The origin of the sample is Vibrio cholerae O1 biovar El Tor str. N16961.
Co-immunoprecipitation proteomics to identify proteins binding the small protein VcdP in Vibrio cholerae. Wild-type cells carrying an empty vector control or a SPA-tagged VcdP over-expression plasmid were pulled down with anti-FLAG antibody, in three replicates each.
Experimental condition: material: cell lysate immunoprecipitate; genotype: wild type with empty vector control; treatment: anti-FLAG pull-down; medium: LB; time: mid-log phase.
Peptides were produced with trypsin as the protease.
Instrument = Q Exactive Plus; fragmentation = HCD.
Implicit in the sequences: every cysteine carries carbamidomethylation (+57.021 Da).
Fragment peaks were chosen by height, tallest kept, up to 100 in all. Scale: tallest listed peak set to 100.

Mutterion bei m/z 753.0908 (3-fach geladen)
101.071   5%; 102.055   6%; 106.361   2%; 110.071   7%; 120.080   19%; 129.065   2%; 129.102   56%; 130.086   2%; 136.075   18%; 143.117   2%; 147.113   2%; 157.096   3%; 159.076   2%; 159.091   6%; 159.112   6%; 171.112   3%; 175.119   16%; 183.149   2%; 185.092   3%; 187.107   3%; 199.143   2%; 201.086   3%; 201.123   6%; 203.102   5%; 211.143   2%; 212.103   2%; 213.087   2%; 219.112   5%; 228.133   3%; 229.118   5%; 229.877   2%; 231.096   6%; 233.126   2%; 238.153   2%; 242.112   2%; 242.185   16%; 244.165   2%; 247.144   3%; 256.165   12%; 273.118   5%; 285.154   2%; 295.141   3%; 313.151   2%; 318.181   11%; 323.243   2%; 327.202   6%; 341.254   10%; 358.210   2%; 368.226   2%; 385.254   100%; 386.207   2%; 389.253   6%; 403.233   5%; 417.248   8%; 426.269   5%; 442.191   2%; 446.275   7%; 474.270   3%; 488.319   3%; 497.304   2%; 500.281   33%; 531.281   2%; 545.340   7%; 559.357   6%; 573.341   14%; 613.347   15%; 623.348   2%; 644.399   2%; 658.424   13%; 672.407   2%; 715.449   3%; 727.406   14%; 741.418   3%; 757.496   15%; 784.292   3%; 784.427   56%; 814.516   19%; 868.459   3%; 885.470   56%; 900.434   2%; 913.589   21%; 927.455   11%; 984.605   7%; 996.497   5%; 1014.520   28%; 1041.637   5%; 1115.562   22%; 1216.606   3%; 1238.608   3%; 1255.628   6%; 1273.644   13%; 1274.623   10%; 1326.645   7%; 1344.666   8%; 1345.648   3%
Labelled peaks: 101.071 [int(AG-CO)], 102.055 [E immonium], 120.080 [F immonium], 129.065 [int(AG)], 129.102 [int(VG-CO)], 143.117 [int(AV-CO)], 157.096 [int(VG)], 159.076 [int(GT)], 171.112 [int(AV)], 175.119 [y1], 183.149 [int(PL-CO)], 185.092 [int(DP-CO)], 199.143 [int(VV)], 201.123 [int(ID-CO)], 203.102 [int(TT)], 211.143 [int(PL)], 213.087 [int(DP)], 219.112 [int(FA)], 228.133 [int(NI)], 229.118 [int(ID)], 231.096 [int(TE)], 242.185 [b2], 247.144 [int(VF)], 256.165 [int(VVG)], 273.118 [int(TGN)], 285.154 [int(GNI)], 318.181 [int(VFA)], 323.243 [b3-H2O], 327.202 [int(AVVG)], 341.254 [b3], 368.226 [y3-NH3], 385.254 [y3], 417.248 [int(VFAV)], 446.275 [int(KVFA)], 488.319 [b4], 500.281 [y4], 559.357 [b5], 658.424 [b6], 727.406 [y6], 757.496 [b7], 784.427 [y7], 814.516 [b8], 868.459 [y8-NH3], 885.470 [y8], 913.589 [b9], 984.605 [b10], 996.497 [y9-H2O], 1014.520 [y9], 1041.637 [b11], 1115.562 [y10], 1216.606 [y11], 1255.628 [y12-H2O], 1273.644 [y12], 1326.645 [y13-H2O], 1344.666 [y13]
Sequence: IKVFAVVGVAGTTETGNIDPLR
Estimated confidence: 99%
Also possible: none
Modified residues: none
Elemental formula: C101H169N27O31
Theoretical neutral mass: 2256.2478 Da
Precursor mass error: +1.2 ppm
Explained intensity: 80%
Cleavages seen: 18 of 21
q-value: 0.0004
Taxon: Vibrio cholerae